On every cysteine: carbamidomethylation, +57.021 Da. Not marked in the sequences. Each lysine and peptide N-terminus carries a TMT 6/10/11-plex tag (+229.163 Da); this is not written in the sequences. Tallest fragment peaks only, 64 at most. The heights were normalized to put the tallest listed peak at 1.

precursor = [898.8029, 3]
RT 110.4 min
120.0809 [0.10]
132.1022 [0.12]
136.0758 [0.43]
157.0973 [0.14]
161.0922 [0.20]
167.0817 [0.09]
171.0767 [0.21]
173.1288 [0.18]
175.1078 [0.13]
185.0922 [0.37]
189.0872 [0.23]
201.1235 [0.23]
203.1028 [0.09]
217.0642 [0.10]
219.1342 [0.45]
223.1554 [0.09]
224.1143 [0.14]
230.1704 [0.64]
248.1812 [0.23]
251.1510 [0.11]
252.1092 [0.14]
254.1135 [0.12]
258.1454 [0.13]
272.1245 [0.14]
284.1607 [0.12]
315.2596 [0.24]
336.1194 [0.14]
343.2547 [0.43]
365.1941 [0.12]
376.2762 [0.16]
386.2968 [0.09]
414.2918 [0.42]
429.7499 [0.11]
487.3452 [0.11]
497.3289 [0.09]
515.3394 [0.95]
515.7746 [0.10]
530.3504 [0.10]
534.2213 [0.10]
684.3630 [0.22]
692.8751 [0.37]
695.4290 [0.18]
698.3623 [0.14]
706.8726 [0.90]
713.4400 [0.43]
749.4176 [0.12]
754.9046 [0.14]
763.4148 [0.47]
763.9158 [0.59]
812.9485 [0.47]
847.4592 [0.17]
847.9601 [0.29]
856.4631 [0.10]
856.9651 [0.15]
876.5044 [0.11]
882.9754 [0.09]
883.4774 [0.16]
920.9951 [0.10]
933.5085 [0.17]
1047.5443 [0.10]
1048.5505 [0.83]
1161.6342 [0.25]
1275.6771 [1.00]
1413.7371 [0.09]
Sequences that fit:
- LATPTYGDLNHLVSATM[Oxidation]SGVTTSL [0.99]
PTMs: oxidation on M17
Chemical formula: C114[13C]4H193N28[15N]O40S
Calculated mass: 2693.3785 Da
Precursor error: +3.1 ppm
Intensity explained: 83%
Bonds covered: 14 of 23
Protein match: Tubulin beta-3 chain (Tubb3, Q9ERD7)
Species: Mus musculus
Termini: one end was not made by the enzyme
Residues whose order the peaks leave open: P4-T5, G7-D8, A15-T22
What each peak is: y1 = 132.1022, imm Y = 136.0758, internal GV = 157.0973, internal TS-CO = 161.0922, internal TS-H2O = 171.0767, internal TT-CO = 175.1078, internal TT-H2O = 185.0922, internal TS = 189.0872, y2-H2O = 201.1235, internal TT = 203.1028, y2 = 219.1342, internal HL-CO = 223.1554, internal NH-CO = 224.1143, whole tag = 230.1704, internal HL = 251.1510, internal NH = 252.1092, internal VSA = 258.1454, a1 = 315.2596, internal YGD = 336.1194, b1 = 343.2547, internal LNH = 365.1941, a2 = 386.2968, b2 = 414.2918, a3 = 487.3452, b3-H2O = 497.3289, b3 = 515.3394, internal PTYGD = 534.2213, b5-H2O = 695.4290, b11-NH3^2 = 698.3623, b11^2 = 706.8726, b5 = 713.4400, b12-NH3^2 = 754.9046, b12^2 = 763.4148, b12^2 iso1 = 763.9158, b13^2 = 812.9485, b14-H2O^2 = 847.4592, b14-H2O^2 iso1 = 847.9601, b14^2 = 856.4631, b14^2 iso1 = 856.9651, b6 = 876.5044, b15-H2O^2 = 882.9754, b15-NH3^2 = 883.4774, b8 = 1048.5505, b9 = 1161.6342, b10 = 1275.6771

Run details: Organism of origin: Mus musculus. The sample: material: spinal cord, Triton X-100 insoluble fraction; extract: 0.5% Triton X-100 insoluble fraction. Digestion: trypsin. MS/MS acquired on Orbitrap Fusion Lumos.